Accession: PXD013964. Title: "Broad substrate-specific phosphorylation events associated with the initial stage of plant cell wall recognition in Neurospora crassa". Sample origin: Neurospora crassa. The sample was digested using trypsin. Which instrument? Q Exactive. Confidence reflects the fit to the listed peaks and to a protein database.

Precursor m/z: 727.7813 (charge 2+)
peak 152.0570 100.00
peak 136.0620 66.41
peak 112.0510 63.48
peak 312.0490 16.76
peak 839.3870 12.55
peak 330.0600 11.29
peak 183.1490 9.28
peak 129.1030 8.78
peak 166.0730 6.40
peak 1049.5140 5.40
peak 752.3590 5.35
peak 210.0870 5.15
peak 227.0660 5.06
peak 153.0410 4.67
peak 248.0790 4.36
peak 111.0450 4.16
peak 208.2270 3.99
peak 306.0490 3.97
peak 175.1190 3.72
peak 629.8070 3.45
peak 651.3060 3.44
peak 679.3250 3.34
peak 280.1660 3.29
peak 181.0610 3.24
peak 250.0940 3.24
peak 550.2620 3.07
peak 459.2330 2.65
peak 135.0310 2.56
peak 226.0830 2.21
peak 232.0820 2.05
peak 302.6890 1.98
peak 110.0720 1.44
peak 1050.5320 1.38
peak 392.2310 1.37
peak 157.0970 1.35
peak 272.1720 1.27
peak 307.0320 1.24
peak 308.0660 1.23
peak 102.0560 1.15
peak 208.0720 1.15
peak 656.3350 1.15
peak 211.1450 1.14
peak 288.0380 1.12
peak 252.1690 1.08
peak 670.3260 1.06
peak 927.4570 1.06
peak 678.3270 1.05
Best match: S[Phospho]AS[Phospho]PISTTSSSNR
Match probability: 0.90
Modified residues: phosphorylation on S1 and phosphorylation on S3
Chemical formula: C50H89N17O29P2
Error: -0.5 ppm
Matched intensity: 9%
Measured neutral mass: 1453.548 Da
Marked peaks: y8 (839.3870), y10 (1049.5140), y7 (752.3590), y1 (175.1190), y6 (651.3060), y5 (550.2620), b3-H3PO4 (308.0660)